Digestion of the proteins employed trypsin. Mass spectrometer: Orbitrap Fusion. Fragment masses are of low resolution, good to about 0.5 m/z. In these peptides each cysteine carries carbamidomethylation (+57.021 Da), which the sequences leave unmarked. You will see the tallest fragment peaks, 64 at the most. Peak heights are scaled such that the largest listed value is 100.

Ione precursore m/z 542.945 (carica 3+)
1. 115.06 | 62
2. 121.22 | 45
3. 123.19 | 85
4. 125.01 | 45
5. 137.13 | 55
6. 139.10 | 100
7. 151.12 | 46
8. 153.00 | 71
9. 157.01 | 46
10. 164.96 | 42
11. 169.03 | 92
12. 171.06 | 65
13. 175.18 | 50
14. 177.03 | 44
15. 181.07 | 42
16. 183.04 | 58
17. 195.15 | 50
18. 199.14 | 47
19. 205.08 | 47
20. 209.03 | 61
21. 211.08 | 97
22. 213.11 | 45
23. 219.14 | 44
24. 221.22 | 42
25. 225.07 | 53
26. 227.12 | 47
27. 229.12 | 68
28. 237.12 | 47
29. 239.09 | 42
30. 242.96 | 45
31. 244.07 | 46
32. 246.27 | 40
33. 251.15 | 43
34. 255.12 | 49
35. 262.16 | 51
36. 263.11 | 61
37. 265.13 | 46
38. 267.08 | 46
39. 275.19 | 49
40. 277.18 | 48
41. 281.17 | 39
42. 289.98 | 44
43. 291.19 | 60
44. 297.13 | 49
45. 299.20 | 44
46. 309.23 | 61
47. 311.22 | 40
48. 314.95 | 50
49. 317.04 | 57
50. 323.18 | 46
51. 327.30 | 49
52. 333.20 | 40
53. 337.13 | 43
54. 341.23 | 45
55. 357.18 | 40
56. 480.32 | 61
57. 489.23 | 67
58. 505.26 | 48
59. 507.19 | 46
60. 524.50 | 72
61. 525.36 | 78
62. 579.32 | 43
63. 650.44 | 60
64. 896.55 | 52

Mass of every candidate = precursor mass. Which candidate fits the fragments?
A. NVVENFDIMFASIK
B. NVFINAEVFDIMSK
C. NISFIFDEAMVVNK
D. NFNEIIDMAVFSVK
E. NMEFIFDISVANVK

D, peptide NFNEIIDMAVFSVK.

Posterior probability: 0.99
Identified fragments: 246.27 is y2, 333.20 is y3, 480.32 is y4, 579.32 is y5, 650.44 is y6, 896.55 is y8, 262.16 is b2, 489.23 is b8²⁺, 505.26 is b4 or y9²⁺